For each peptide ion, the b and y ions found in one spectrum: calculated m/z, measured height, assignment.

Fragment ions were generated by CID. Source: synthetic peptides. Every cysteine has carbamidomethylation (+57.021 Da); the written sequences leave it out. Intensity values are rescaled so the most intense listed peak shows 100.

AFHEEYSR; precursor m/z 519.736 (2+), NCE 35
> 356.17 [9%] b3+
> 410.68 [100%] y6++
> 425.21 [5%] y3+
> 484.22 [10%] y7++
> 485.21 [4%] b4+
> 554.26 [11%] y4+
> 614.26 [3%] b5+
> 683.30 [28%] y5+
> 820.36 [10%] y6+

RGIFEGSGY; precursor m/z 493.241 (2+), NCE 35
> 182.08 [47%] y1+
> 239.10 [56%] y2+
> 326.13 [11%] y3+
> 327.21 [16%] b3+
> 383.16 [27%] y4+
> 402.70 [6%] b8++
> 474.28 [33%] b4+
> 512.20 [20%] y5+
> 603.32 [43%] b5+
> 659.27 [14%] y6+
> 660.35 [23%] b6+
> 747.38 [82%] b7+
> 804.40 [100%] b8+

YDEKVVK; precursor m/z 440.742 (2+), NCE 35
> 147.11 [17%] y1+
> 246.18 [12%] y2+
> 279.10 [64%] b2+
> 301.70 [13%] y5++
> 345.25 [10%] y3+
> 359.21 [11%] y6++
> 408.14 [11%] b3+
> 473.34 [16%] y4+
> 536.24 [6%] b4+
> 602.39 [100%] y5+
> 635.30 [14%] b5+
> 717.41 [44%] y6+
> 734.37 [49%] b6+

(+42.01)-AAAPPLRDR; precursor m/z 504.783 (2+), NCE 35
> 175.12 [38%] y1+
> 185.09 [33%] b2+
> 256.13 [15%] b3+
> 290.15 [5%] y2+
> 328.70 [5%] y5++
> 353.18 [1%] b4+
> 360.21 [2%] b7++
> 377.22 [100%] y6++
> 412.74 [25%] y7++
> 448.26 [15%] y8++
> 563.32 [1%] b6+
> 656.38 [9%] y5+
> 719.42 [6%] b7+
> 753.44 [31%] y6+
> 824.47 [1%] y7+
> 834.45 [85%] b8+

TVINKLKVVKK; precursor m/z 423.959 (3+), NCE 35
> 147.11 [2%] y1+
> 201.12 [12%] b2+
> 473.34 [2%] y4+
> 478.83 [6%] y8++
> 535.38 [100%] y9++
> 562.38 [12%] b10++
> 584.91 [2%] y10++

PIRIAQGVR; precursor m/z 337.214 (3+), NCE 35
> 175.12 [7%] y1+
> 184.13 [4%] b3++
> 211.14 [3%] b2+
> 230.14 [1%] y4++
> 240.67 [4%] b4++
> 274.19 [2%] y2+
> 276.19 [13%] b5++
> 331.21 [39%] y3+
> 367.25 [4%] b3+
> 368.73 [2%] b7++
> 400.25 [82%] y7++
> 418.26 [1%] b8++
> 456.79 [100%] y8++
> 459.27 [13%] y4+
> 480.33 [3%] b4+
> 530.30 [3%] y5+
> 551.37 [7%] b5+

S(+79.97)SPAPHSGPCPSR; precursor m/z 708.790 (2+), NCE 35
> 255.04 [1%] b2+
> 262.15 [2%] y2+
> 352.09 [1%] b3+
> 359.20 [9%] y3+
> 423.13 [3%] b4+
> 449.20 [3%] y8++
> 497.73 [55%] y9++
> 520.18 [2%] b5+
> 529.69 [1%] b10++
> 533.25 [8%] y10++
> 581.77 [100%] y11++
> 616.29 [14%] y5+
> 621.73 [6%] b12++
> 625.29 [81%] y12++
> 657.24 [8%] b6+
> 673.31 [29%] y6+
> 744.27 [6%] b7+
> 760.34 [27%] y7+
> 801.29 [2%] b8+
> 897.40 [8%] y8+
> 898.35 [3%] b9+
> 994.45 [47%] y9+
> 1058.38 [6%] b10+
> 1065.49 [37%] y10+
> 1162.54 [1%] y11+
> 1242.46 [2%] b12+

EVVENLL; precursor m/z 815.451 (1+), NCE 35
> 328.19 [1%] b3+
> 359.23 [1%] y3+
> 457.23 [5%] b4+
> 488.27 [7%] y4+
> 571.27 [10%] b5+
> 587.34 [10%] y5+
> 684.36 [100%] b6+

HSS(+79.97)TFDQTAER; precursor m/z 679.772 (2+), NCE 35
> 225.10 [5%] b2+
> 304.16 [6%] y2+
> 375.20 [9%] y3+
> 476.25 [18%] y4+
> 493.14 [2%] b4+
> 567.73 [1%] y9++
> 604.30 [100%] y5+
> 640.21 [32%] b5+
> 719.33 [29%] y6+
> 755.24 [42%] b6+
> 866.40 [22%] y7+
> 883.30 [6%] b7+
> 967.45 [22%] y8+
> 984.35 [2%] b8+
> 1055.38 [20%] b9+
> 1134.45 [4%] y9+
> 1184.43 [7%] b10+
> 1221.48 [17%] y10+

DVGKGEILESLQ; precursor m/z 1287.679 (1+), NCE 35
> 457.24 [2%] b5+
> 586.28 [7%] b6+
> 589.32 [1%] y5+
> 699.37 [19%] b7+
> 702.40 [2%] y6+
> 812.45 [19%] b8+
> 888.47 [4%] y8+
> 941.49 [37%] b9+
> 1016.56 [6%] y9+
> 1028.53 [26%] b10+
> 1073.58 [24%] y10+
> 1141.61 [100%] b11+
> 1172.65 [44%] y11+

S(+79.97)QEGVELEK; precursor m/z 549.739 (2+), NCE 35
> 276.16 [13%] y2+
> 296.06 [18%] b2+
> 309.18 [1%] y5++
> 389.24 [22%] y3+
> 402.21 [13%] y7++
> 425.11 [25%] b3+
> 466.24 [6%] y8++
> 482.13 [8%] b4+
> 518.28 [100%] y4+
> 581.20 [24%] b5+
> 617.35 [14%] y5+
> 674.37 [75%] y6+
> 710.24 [6%] b6+
> 803.41 [50%] y7+
> 823.32 [3%] b7+
> 952.37 [9%] b8+

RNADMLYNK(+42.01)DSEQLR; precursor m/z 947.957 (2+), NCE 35
> 342.19 [1%] b3+
> 416.26 [6%] y3+
> 457.22 [44%] b4+
> 545.30 [2%] y4+
> 588.26 [5%] b5+
> 597.79 [4%] y9++
> 632.34 [86%] y5+
> 675.81 [1%] b11++
> 701.34 [6%] b6+
> 747.36 [15%] y6+
> 812.89 [1%] y13++
> 864.40 [7%] b7+
> 917.47 [5%] y7+
> 978.45 [5%] b8+
> 1031.51 [5%] y8+
> 1148.55 [4%] b9+
> 1194.57 [5%] y9+
> 1263.58 [100%] b10+
> 1307.66 [4%] y10+
> 1350.61 [2%] b11+
> 1438.70 [95%] y11+
> 1479.65 [10%] b12+
> 1553.73 [3%] y12+
> 1607.71 [3%] b13+
> 1624.76 [3%] y13+
> 1720.80 [6%] b14+
> 1738.81 [9%] y14+

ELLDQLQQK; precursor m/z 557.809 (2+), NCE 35
> 243.13 [18%] b2+
> 275.17 [32%] y2+
> 356.22 [9%] b3+
> 380.20 [7%] y6++
> 403.23 [57%] y3+
> 436.75 [46%] y7++
> 471.24 [8%] b4+
> 493.29 [3%] y8++
> 516.31 [48%] y4+
> 599.30 [5%] b5+
> 644.37 [42%] y5+
> 712.39 [16%] b6+
> 759.40 [100%] y6+
> 840.45 [9%] b7+
> 872.48 [42%] y7+
> 968.50 [8%] b8+